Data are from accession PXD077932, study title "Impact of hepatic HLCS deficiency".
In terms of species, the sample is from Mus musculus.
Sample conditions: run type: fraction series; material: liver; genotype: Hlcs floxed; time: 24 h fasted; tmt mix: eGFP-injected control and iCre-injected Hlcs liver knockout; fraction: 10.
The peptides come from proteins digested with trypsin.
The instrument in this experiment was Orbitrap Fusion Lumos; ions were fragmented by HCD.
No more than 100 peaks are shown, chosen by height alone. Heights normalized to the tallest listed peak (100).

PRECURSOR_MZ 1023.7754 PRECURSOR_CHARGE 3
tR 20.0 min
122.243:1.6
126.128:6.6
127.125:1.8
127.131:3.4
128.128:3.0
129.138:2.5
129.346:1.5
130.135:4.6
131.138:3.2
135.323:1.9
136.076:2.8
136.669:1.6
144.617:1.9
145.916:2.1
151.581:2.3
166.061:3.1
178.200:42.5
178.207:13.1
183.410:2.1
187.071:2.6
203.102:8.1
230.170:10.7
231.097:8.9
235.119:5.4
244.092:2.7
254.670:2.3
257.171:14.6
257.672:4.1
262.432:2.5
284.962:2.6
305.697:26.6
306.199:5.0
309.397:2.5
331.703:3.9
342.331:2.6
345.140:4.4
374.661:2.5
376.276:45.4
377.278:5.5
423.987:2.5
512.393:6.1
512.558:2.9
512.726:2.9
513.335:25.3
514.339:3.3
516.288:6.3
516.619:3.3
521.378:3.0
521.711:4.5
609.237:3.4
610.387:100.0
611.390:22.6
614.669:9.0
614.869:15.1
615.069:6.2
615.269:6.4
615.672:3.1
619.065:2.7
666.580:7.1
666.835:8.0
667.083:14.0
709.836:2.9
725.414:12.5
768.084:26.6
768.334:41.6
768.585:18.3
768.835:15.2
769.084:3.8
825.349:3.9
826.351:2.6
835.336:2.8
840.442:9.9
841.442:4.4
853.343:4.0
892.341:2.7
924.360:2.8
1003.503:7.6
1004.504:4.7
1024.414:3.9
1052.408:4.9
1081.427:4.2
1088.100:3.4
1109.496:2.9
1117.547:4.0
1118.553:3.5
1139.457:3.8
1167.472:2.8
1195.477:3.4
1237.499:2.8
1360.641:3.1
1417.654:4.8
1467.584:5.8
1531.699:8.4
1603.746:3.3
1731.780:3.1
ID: TENAGDQHGGGGGGGSGAAGGGGGENYDDPHK(tmt), probability 99%
Modifications: a TMT 6/10/11-plex tag on K32
Theoretical neutral mass: 3068.3044 Da
Precursor error: +0.0 ppm
Explained intensity: 55%
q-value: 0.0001
Protein match: Heterogeneous nuclear ribonucleoprotein L (Hnrnpl, Q8R081)
Residues: 63-94
Organism: Mus musculus
Measured neutral mass: 3068.304 Da
Order taken from the database: T1-E2, A4-H8, G15-A18, G23-E25
Matched peaks:
376.276  y1
513.335  y2
257.171  y2++
610.387  y3
305.697  y3++
725.414  y4
840.442  y5
1003.503  y6
1117.547  y7
1360.641  y10
1417.654  y11
1531.699  y13
231.097  b2
345.140  b3
853.343  b8
1081.427  b12
1195.477  b14
1467.584  b18
835.336  b8-H2O
203.102  a2
825.349  a8
1167.472  a14
187.071  int GE
235.119  int PH
244.092  int EN
136.076  imm Y
230.170  tag ion
126.128  reporter
127.125  reporter
127.131  reporter
128.128  reporter
129.138  reporter
130.135  reporter
131.138  reporter
257.672  y2++ iso1
306.199  y3++ iso1
377.278  y1 iso1
514.339  y2 iso1
611.390  y3 iso1
826.351  a8 iso1
841.442  y5 iso1
1004.504  y6 iso1
1118.553  y7 iso1